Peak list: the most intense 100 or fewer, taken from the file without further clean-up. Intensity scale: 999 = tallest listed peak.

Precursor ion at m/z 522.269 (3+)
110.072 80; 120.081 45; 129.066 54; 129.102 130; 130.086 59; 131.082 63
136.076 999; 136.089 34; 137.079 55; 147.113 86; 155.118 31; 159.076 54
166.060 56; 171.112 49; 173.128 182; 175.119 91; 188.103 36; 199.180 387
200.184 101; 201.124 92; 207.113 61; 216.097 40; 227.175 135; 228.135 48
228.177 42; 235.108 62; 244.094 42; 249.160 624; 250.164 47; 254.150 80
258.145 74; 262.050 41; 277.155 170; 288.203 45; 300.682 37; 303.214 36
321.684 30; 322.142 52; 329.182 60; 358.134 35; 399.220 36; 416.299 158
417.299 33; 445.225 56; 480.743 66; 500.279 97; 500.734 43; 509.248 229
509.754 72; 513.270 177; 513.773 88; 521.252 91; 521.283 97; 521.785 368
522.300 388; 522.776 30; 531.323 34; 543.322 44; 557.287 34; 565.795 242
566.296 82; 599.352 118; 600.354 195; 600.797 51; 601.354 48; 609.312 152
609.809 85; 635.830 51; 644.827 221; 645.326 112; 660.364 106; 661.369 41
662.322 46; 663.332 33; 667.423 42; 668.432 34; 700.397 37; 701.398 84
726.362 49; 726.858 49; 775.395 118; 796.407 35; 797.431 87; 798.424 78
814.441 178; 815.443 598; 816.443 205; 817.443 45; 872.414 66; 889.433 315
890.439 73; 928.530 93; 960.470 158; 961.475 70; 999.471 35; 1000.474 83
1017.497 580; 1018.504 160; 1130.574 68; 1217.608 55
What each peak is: GA internal (129.066); y1-H2O (129.102); y1-NH3 (130.086); AS-CO internal (131.082); imm(Y) (136.076); imm(Y)+i (137.079); y1 (147.113); AS internal (159.076); LG internal (171.112); SL-CO internal (173.128); SL internal (201.124); YA-CO internal (207.113); YA internal (235.108); a2 (249.160); a2+i (250.164); SLG internal (258.145); b2 (277.155); y2 (303.214); y5-H2O^2 (321.684); YAS internal (322.142); ASLG internal (329.182); GAND internal (358.134); y3 (416.299); y3+i (417.299); y7^2 (445.225); y8^2 (480.743); y9-NH3^2 (500.734); y9^2 (509.248); y9^2+i (509.754); y4 (531.323); y10-NH3^2 (557.287); y10^2 (565.795); y10^2+i (566.296); y11-NH3^2 (600.797); y11^2 (609.312); y11^2+i (609.809); y12-H2O^2 (635.830); y12^2 (644.827); y12^2+i (645.326); y5 (660.364); y5+i (661.369); y13^2 (726.362); y13^2+i (726.858); y6 (775.395); y7-NH3 (872.414); y7 (889.433); y7+i (890.439); y8 (960.470); y8+i (961.475); y9-H2O (999.471); y9-NH3 (1000.474); y9 (1017.497); y9+i (1018.504); y10 (1130.574); y11 (1217.608)
Rank 1: LYASLGANDEDIRK 0.99
Monoisotopic mass: 1563.7893 Da | Order not fixed by the main ion series: none

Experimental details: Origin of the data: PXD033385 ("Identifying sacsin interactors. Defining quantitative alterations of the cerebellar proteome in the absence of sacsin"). Species in the dataset: Homo sapiens and Mus musculus. Conditions of this sample: strain: C57BL/6; material: cerebellum; genotype: wild type; extract: whole tissue lysate (8 M urea); method: Orbitrap Exploris 480. Digestion protease: trypsin. Frag. method: HCD.